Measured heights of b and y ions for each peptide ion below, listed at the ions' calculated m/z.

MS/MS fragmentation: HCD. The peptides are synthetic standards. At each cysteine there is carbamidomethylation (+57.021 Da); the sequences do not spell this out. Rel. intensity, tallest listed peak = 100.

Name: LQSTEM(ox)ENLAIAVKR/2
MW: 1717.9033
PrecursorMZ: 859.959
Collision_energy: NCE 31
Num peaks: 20
175.119 38 y1
242.150 89 b2
303.214 30 y2
329.182 19 b3
402.282 26 y3
473.319 64 y4
586.404 30 y5
645.348 8 y11^2+
657.441 52 y6
695.872 22 y12^2+
739.388 100 y13^2+
770.525 12 y7
803.417 21 y14^2+
884.568 44 y8
1013.610 40 y9
1062.477 8 b9
1160.646 42 y10
1289.688 25 y11
1390.736 13 y12
1477.768 68 y13

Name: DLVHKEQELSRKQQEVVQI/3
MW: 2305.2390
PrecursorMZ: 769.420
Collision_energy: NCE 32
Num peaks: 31
132.102 21 y1
229.118 71 b2
260.160 62 y2
328.187 11 b3
359.229 14 y3
425.725 2 b7^2+
465.246 39 b4
490.246 9 b8^2+
546.788 7 b9^2+
590.304 4 b10^2+
593.341 26 b5
668.354 21 b11^2+
722.383 18 b6
728.910 6 y12^2+
732.402 13 b12^2+
792.939 4 y13^2+
796.431 21 b13^2+
843.457 4 y7
850.442 6 b7
857.460 8 y14^2+
860.460 71 b14^2+
921.508 10 y15^2+
924.982 85 b15^2+
971.552 4 y8
974.516 100 b16^2+
979.484 9 b8
990.037 13 y16^2+
1024.050 83 b17^2+
1039.571 4 y17^2+
1088.079 14 b18^2+
1092.568 6 b9

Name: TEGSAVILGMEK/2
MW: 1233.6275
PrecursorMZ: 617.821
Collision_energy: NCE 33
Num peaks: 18
147.113 8 y1
231.098 67 b2
276.155 11 y2
288.119 15 b3
375.151 3 b4
407.196 10 y3
446.188 4 b5
464.217 48 y4
545.257 3 b6
577.301 52 y5
658.341 2 b7
690.385 53 y6
789.454 32 y7
860.491 26 y8
947.523 15 y9
1004.544 100 y10
1088.529 1 b11
1133.587 5 y11